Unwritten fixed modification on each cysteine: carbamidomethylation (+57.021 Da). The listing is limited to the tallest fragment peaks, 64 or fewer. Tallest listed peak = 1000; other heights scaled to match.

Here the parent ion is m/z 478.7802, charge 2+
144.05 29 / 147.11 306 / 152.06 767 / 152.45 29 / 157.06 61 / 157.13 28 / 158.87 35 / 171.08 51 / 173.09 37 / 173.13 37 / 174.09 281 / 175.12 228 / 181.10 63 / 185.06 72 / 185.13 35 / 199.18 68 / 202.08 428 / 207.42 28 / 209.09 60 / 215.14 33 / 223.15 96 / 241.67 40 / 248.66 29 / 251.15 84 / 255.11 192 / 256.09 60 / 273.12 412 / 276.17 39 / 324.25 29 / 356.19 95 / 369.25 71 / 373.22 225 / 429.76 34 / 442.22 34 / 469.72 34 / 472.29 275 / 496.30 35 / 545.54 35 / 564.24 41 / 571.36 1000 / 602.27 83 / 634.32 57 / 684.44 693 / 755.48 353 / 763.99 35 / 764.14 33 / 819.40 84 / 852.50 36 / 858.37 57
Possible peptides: {"NSAIVVPTR": "near certain, 99%"}
Modified residues: none; Monoisotopic mass: 955.5451 Da; Share of listed intensity explained: 63%; Cleavages seen: 7 of 8; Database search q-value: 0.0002; Protein: Large subunit GTPase 1 homolog (C53H9.2, O01826); Location: 93-101; Species: Caenorhabditis elegans; Neutral mass: 955.546 Da; Residues whose order the peaks leave open: N1-S2
Peak annotations:
144.05 29 "unknown" / 147.11 306 "unknown" / 152.06 767 "unknown" / 152.45 29 "unknown" / 157.06 61 "unknown" / 157.13 28 "int. AI-CO" / 158.87 35 "unknown" / 171.08 51 "unknown" / 173.09 37 "unknown" / 173.13 37 "unknown" / 174.09 281 "a2" / 175.12 228 "y1" / 181.10 63 "unknown" / 185.06 72 "b2-NH3" / 185.13 35 "int. AI" / 199.18 68 "unknown" / 202.08 428 "b2" / 207.42 28 "unknown" / 209.09 60 "unknown" / 215.14 33 "unknown" / 223.15 96 "unknown" / 241.67 40 "unknown" / 248.66 29 "unknown" / 251.15 84 "unknown" / 255.11 192 "b3-H2O" / 256.09 60 "b3-NH3" / 273.12 412 "b3" / 276.17 39 "y2" / 324.25 29 "unknown" / 356.19 95 "y3-NH3" / 369.25 71 "unknown" / 373.22 225 "y3" / 429.76 34 "unknown" / 442.22 34 "unknown" / 469.72 34 "unknown" / 472.29 275 "y4" / 496.30 35 "unknown" / 545.54 35 "unknown" / 564.24 41 "unknown" / 571.36 1000 "y5" / 602.27 83 "unknown" / 634.32 57 "unknown" / 684.44 693 "y6" / 755.48 353 "y7" / 763.99 35 "unknown" / 764.14 33 "unknown" / 819.40 84 "unknown" / 852.50 36 "unknown" / 858.37 57 "unknown"

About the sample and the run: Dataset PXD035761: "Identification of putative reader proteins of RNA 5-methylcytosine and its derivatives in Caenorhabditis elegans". Origin (species): Caenorhabditis elegans. Recorded for this sample: material: whole worm lysate, RNA bait pulldown; time: gravid adult; medium: NGM plates with E. coli HB101. Enzyme used for proteolysis: trypsin. Acquisition instrument: Q Exactive. These are deconvoluted peaks, so an ion of higher charge, the precursor included, can appear at its 1+ m/z.